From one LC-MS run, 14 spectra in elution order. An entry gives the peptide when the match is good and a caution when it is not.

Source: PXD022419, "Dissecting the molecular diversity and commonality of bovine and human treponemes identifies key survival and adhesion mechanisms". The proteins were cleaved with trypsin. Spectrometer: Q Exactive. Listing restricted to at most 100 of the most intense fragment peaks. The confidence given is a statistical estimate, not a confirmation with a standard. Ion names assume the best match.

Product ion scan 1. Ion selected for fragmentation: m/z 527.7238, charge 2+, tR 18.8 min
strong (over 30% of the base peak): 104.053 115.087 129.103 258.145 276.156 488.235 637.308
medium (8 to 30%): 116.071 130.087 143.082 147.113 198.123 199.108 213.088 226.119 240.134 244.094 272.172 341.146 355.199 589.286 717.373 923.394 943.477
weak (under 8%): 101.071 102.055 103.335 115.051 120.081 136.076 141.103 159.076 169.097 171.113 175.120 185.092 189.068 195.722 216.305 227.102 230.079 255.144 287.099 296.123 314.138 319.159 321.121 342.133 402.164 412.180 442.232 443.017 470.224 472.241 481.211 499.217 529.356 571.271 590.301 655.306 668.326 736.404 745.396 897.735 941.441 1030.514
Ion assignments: no assignments
Leading candidate: no confident match
Part of the spectrum fits: AAPQDASPEKTPDEK [z=3] - b2 143.08, y1 147.11, b3 240.13, y2 276.16, y4 488.24, y5 589.29, y6 717.37, y8 943.48

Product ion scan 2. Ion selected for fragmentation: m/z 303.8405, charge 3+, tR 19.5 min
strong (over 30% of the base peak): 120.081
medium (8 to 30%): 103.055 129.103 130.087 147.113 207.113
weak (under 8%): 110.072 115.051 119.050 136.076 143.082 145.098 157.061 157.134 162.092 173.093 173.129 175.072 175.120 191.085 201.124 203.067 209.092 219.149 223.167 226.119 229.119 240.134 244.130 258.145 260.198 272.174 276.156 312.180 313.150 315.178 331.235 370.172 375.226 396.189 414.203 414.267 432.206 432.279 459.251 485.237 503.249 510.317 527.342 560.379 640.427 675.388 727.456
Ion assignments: {"120.08": "imm(F)", "129.10": "y1-18", "130.09": "y1-17", "145.10": "TA-28 internal", "147.11": "y1", "173.09": "TA internal", "175.07": "SD-28 internal", "203.07": "SD internal", "207.11": "a2", "244.13": "DK internal", "260.20": "y2", "331.24": "y3", "432.28": "y4", "560.38": "y5"}
Leading candidate: FSDKTAIK
Confidence in the match: 0.85
Next best: -
Modifications: none | Formula: C41H68N10O13 | Error: +3.2 ppm | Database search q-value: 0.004 | Protein match: Glycine reductase complex component B alpha and beta (HMPREF9195_00487, A0AA87TFS1) | Order taken from the database: F1-D3

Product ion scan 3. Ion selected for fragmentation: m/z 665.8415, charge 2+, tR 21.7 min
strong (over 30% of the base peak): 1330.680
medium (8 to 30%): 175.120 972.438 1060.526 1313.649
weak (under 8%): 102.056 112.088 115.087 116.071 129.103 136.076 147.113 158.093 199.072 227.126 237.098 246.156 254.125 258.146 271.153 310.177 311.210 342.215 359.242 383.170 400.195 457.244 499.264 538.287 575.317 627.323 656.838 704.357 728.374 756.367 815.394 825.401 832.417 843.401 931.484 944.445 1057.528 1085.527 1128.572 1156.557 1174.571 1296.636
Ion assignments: {"102.06": "imm(E)", "112.09": "imm(R-17)", "158.09": "y1-17", "175.12": "y1", "246.16": "y2", "342.22": "y3-17", "359.24": "y3", "457.24": "y4-17", "656.84": "parent-18^2", "728.37": "b6", "944.45": "a8", "972.44": "b8", "1057.53": "a9", "1085.53": "b9", "1128.57": "a10", "1156.56": "b10", "1330.68": "parent"}
Leading candidate: KGWDQIEDLAR
Confidence in the match: 0.60
Next best: -

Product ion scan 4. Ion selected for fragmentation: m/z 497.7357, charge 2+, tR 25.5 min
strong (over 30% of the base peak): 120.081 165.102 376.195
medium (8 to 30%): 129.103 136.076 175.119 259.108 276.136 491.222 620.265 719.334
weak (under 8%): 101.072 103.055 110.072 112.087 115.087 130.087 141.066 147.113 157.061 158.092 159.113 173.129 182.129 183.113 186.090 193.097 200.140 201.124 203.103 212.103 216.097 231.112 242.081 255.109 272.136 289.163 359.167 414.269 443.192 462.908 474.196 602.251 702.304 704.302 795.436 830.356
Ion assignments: no assignments
Leading candidate: unknown

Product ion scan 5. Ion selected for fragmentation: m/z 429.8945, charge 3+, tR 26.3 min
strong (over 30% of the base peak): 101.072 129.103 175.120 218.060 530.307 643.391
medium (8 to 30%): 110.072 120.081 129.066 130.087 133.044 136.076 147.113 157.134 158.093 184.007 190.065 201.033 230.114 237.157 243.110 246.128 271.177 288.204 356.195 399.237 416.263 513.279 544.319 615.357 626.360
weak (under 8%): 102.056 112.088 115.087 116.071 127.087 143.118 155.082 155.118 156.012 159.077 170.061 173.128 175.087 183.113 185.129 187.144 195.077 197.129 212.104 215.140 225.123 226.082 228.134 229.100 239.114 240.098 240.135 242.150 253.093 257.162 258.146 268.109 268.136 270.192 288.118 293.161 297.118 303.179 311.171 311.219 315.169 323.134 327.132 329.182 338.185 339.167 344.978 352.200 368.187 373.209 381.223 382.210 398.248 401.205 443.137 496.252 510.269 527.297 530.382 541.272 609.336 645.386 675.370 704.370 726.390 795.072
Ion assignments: no assignments
Leading candidate: not identified

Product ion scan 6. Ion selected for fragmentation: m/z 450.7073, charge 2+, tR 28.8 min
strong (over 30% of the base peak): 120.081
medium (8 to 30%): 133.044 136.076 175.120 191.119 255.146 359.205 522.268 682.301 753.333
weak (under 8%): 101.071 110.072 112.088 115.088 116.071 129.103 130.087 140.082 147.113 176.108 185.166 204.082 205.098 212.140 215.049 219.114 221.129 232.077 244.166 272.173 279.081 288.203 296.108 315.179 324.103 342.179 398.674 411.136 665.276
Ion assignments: {"120.08": "imm(F)", "129.10": "y1-18", "130.09": "y1-17", "133.04": "imm(C(cam))", "147.11": "y1", "191.12": "a2", "204.08": "AC[Carbamidomethyl]-28 internal", "219.11": "b2", "232.08": "AC[Carbamidomethyl] internal", "522.27": "y4", "665.28": "y5-17", "682.30": "y5", "753.33": "y6"}
Leading candidate: FAC[Carbamidomethyl]SKC[Carbamidomethyl]K
Confidence in the match: 0.60
Next best: -

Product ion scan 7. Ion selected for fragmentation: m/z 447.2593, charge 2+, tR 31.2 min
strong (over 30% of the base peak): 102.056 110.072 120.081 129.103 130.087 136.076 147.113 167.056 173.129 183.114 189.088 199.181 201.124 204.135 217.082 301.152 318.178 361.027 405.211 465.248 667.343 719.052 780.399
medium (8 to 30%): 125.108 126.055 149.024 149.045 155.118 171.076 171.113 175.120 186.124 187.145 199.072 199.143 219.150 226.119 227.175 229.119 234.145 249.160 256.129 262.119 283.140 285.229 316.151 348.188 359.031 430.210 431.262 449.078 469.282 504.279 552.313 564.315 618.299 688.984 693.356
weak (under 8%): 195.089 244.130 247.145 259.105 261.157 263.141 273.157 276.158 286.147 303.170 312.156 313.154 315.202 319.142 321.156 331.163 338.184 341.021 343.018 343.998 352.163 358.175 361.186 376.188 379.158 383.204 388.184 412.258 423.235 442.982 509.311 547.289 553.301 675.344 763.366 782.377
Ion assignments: {"129.10": "y1-18", "130.09": "y1-17", "136.08": "imm(Y)", "147.11": "y1", "199.18": "a2", "227.18": "b2", "234.15": "y2", "244.13": "y5-17^2", "259.11": "GNS internal", "331.16": "y3-17", "348.19": "y3", "358.18": "VGNS internal", "388.18": "y4-17", "405.21": "y4", "504.28": "y5", "667.34": "y6"}
Leading candidate: ILYVGNSK
Confidence in the match: 0.95
Next best: -
Modifications: none | Formula: C41H68N10O12 | Error: +2.5 ppm | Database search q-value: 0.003 | Protein match: HAD hydrolase, family IA (HMPREF9195_00430, A0AA87NNF9) | Order taken from the database: none

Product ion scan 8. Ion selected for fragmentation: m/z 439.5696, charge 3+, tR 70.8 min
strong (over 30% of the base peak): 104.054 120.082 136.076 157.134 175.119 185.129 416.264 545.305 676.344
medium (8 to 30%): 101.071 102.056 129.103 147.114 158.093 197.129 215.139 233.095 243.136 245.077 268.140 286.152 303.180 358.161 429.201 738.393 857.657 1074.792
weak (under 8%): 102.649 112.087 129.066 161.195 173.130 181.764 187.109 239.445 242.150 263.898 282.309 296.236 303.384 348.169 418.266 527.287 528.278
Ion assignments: no assignments
Leading candidate: unassigned

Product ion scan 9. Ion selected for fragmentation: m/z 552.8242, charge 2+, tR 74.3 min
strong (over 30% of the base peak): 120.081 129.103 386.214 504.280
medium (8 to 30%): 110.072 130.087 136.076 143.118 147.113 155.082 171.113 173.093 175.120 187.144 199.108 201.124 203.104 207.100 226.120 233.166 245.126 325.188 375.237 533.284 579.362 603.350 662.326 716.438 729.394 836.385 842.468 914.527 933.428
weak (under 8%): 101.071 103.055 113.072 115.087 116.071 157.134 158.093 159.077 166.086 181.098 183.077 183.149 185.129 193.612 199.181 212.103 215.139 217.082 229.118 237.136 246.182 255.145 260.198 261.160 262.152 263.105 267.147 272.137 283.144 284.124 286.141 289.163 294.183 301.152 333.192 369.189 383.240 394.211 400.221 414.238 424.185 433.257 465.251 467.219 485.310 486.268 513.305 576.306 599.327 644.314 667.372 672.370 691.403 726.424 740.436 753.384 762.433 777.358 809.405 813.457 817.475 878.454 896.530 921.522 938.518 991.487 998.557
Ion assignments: no assignments
Leading candidate: not identified
Part of the spectrum fits: KGDIVFDTDEFPNR [z=3] - y1 175.12, y2 289.16, b3 301.15, y3 386.21, b5 513.31, y4 533.28, y5 662.33, y6 777.36

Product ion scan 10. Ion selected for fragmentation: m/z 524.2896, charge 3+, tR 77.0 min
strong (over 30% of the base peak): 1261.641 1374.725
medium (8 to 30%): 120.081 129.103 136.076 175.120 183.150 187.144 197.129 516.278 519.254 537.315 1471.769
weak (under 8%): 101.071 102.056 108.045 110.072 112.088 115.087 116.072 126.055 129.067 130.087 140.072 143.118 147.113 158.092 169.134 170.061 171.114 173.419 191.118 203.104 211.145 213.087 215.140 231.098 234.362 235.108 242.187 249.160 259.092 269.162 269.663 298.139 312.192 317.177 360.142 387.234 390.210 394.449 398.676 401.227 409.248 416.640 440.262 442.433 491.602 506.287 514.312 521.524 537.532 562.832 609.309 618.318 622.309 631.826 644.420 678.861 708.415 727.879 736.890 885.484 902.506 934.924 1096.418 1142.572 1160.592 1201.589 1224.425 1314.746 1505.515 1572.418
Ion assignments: no assignments
Leading candidate: none found

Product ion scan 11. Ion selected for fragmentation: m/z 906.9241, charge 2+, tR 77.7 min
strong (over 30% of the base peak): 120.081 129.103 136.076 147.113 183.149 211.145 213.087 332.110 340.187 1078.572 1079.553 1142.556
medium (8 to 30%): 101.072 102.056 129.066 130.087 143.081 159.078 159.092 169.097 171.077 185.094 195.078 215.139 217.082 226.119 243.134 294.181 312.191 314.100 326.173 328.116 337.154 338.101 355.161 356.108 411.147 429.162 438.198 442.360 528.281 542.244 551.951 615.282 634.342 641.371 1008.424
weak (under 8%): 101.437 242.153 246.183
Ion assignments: no assignments
Leading candidate: not identified

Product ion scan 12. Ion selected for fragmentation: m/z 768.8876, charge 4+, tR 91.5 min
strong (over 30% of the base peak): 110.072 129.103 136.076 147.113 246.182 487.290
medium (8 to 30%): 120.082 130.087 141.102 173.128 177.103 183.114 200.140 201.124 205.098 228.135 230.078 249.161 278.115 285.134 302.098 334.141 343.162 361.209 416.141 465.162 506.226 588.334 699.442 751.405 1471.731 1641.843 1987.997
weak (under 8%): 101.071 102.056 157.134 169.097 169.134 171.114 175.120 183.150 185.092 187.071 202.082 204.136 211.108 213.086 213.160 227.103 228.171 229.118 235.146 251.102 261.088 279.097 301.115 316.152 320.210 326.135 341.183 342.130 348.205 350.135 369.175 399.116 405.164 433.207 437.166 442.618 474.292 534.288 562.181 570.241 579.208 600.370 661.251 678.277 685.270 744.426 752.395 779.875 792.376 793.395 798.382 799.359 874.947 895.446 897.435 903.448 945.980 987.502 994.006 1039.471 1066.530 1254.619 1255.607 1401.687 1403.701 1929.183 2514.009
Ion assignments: {"102.06": "imm(E)", "110.07": "imm(H)", "120.08": "imm(F)", "129.10": "y1-18", "130.09": "y1-17", "136.08": "imm(Y)", "147.11": "y1", "173.13": "TV-28 internal", "183.11": "TV-18 internal", "187.07": "DA internal", "200.14": "a2", "201.12": "TV internal", "202.08": "ND-28 internal", "211.11": "b2-17", "227.10": "EP internal", "228.14": "b2", "228.17": "y2-18", "229.12": "ID internal", "230.08": "ND internal", "246.18": "y2", "251.10": "DY-28 internal", "278.12": "YN internal", "279.10": "DY internal", "285.13": "HF internal", "301.12": "NDA internal", "302.10": "DAD internal", "316.15": "DTV internal", "326.14": "b3-17", "343.16": "b3", "348.21": "PLH internal", "350.14": "ADY internal", "361.21": "y3", "405.16": "STDT internal", "416.14": "NDAD internal", "465.16": "DADY internal", "474.29": "y4", "506.23": "YNID internal", "588.33": "y5", "751.41": "y6", "874.95": "y15^2", "987.50": "y17-17^2", "1066.53": "y9", "1254.62": "y11", "1401.69": "y12", "1403.70": "b12-18", "1471.73": "y25-17^2"}
Leading candidate: INDADYVKYIEPLHFSTDTVYNIDVK
Confidence in the match: 0.90
Next best: -
Modifications: none | Formula: C141H210N32O45 | Error: +2.8 ppm | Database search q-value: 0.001 | Protein match: Cadherin domain-containing protein (HMPREF9195_00103, A0AA87THL0) | Order taken from the database: I1-N2, A4-E11, P12-H14, S16-T17, D18-V20

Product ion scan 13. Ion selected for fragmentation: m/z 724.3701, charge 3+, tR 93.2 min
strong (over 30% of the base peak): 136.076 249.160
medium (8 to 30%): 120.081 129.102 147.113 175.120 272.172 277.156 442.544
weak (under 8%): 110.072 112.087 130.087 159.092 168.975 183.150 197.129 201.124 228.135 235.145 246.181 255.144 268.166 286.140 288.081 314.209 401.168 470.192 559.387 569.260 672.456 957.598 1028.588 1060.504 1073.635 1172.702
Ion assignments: no assignments
Leading candidate: no confident match

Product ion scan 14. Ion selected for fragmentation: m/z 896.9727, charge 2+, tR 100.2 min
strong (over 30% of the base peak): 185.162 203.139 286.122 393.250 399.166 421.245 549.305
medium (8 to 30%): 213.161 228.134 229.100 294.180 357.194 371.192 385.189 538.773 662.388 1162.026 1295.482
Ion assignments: no assignments
Leading candidate: unidentified